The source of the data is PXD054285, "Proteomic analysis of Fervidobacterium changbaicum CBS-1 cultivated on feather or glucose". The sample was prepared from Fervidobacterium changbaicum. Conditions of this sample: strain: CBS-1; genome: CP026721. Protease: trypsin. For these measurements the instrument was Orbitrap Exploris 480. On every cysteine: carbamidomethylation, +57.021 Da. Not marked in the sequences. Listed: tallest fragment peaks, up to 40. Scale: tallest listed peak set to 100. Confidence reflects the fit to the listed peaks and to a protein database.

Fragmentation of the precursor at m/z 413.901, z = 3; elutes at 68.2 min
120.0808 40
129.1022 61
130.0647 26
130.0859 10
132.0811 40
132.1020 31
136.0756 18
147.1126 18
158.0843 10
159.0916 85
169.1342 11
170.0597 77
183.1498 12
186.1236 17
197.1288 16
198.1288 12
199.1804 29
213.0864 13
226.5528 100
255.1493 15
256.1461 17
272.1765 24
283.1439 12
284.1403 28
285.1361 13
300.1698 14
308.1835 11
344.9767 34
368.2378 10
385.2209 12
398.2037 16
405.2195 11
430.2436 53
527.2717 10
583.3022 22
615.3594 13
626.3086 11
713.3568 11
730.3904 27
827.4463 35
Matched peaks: y1 +K at 147.1126; y3 +PW at 430.2436; y5 +GK at 615.3594; y5²⁺ at 308.1835; y6 +D at 730.3904; y7 +P at 827.4463; b2 +WL at 300.1698; y1-H2O at 129.1022; y1-NH3 at 130.0859; y6-NH3 at 713.3568; y7-H2O²⁺ at 405.2195; a2 at 272.1765; int PDGK at 398.2037; imm W at 159.0916
Candidate peptides:
- WLLPDGKPWK	99%
PTMs: none
Calculated mass: 1238.6812 Da
Backbone bonds with an ion: 6 of 9
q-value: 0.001
Source protein: Peptide ABC transporter substrate-binding protein (CBS1_08895, A0ABX5QU77)
Residues: 432-441
Protein's organism: Fervidobacterium changbaicum
Residues whose order the peaks leave open: W1-L2, G6-K7, P8-W9